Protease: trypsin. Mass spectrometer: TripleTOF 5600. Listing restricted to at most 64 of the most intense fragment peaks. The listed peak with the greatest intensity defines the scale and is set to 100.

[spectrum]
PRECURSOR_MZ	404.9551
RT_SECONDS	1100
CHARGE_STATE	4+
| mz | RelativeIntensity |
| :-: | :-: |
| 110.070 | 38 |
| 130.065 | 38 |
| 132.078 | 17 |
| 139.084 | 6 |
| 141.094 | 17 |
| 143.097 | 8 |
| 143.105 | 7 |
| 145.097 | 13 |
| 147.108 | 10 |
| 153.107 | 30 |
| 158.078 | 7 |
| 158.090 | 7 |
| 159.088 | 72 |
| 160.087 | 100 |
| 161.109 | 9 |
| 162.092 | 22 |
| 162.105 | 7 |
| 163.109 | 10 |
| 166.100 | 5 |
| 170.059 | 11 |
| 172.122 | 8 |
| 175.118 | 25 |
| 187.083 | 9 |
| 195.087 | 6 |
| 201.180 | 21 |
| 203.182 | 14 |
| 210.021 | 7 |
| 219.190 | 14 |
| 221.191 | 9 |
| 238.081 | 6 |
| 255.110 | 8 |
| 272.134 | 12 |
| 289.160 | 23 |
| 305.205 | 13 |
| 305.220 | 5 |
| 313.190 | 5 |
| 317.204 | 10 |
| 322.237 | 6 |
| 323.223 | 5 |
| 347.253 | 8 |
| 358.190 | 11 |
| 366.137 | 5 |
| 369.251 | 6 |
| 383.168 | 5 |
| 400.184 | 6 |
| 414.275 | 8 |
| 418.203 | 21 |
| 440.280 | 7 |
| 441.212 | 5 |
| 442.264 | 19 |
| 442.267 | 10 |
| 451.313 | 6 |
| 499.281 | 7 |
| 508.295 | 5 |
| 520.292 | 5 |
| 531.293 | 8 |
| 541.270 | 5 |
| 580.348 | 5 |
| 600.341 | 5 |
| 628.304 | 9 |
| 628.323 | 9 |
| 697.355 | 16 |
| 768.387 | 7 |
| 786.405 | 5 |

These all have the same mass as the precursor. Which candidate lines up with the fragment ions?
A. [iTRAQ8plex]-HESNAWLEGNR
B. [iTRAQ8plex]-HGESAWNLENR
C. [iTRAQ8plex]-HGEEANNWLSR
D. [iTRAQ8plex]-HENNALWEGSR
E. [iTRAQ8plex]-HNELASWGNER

Answer B: [iTRAQ8plex]-HGESAWNLENR. Matched b and y fragment ions: 3 for A, 7 for B, 2 for C, 3 for D and 3 for E.

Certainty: 99%
Assignments: 110.07 [immonium H] | 175.12 [y1] | 289.16 [y2] | 418.20 [y3] | 697.36 [b4-H2O] | 272.13 [y2-NH3] | 358.19 [b4^2] | 442.27 [b1] | 628.30 [y5-NH3] | 414.28 [a1] | 531.29 [y4] | 158.09 [y1-NH3] | 768.39 [b5-H2O] | 786.41 [b5] | 600.34 [a3]